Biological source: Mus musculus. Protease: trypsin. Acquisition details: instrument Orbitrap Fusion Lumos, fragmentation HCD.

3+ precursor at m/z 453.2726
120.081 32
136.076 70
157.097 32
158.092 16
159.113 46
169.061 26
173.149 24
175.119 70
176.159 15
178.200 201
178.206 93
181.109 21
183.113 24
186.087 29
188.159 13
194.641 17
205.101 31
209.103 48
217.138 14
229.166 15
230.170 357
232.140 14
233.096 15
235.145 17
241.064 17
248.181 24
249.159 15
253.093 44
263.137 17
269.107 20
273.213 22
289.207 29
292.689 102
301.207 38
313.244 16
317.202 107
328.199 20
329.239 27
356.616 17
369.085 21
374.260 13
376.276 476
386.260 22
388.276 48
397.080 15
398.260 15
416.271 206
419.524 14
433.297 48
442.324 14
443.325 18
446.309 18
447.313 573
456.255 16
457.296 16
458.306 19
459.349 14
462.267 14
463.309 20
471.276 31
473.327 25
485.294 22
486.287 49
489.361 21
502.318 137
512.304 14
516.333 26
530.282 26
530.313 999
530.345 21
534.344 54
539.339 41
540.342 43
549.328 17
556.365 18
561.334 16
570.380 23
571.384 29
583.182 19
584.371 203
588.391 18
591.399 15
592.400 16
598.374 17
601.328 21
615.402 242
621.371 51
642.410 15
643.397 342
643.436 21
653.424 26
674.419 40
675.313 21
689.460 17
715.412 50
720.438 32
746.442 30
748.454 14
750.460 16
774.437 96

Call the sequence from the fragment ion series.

The neutral mass calculated from the precursor m/z 453.2726 and charge 3+ is 1356.796 Da.

y ladder, starting at 19.018 for water plus a proton, read from the C-terminus:
y1 376.276: +357.258 = K(+229.16)
y2 447.313: +71.037 = A
y3 584.371: +137.058 = H
y4 715.412: +131.041 = M
Last y ion to MH+: 642.39 = an unresolved gap

b series (read from the N-terminus; start 1.007, a proton):
b1 317.202: +316.195 = S with the terminal +229.16
b2 416.271: +99.069 = V
b3 530.313: +114.042 = N
b4 643.397: +113.084 = L/I
b5 774.437: +131.040 = M
The last b ion falls 565.36 short of MH+ minus water, which corresponds to an unresolved gap

We match the spectrum to [+229.1629]-SVNIMHAK[+229.1629], calculated mass 1356.795 Da. Note that the steps do not separate L from I.

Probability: 0.99
Fragment ions: 181.109 internal HA-CO; 209.103 internal HA; 230.170 cleaved tag; 269.107 internal MH; 289.207 a1; 292.689 y3^2; 317.202 b1; 376.276 y1; 388.276 a2; 398.260 b2-H2O; 416.271 b2; 447.313 y2; 456.255 b6^2; 502.318 a3; 512.304 b3-H2O; 530.313 b3; 584.371 y3; 615.402 a4; 643.397 b4; 715.412 y4; 746.442 a5; 774.437 b5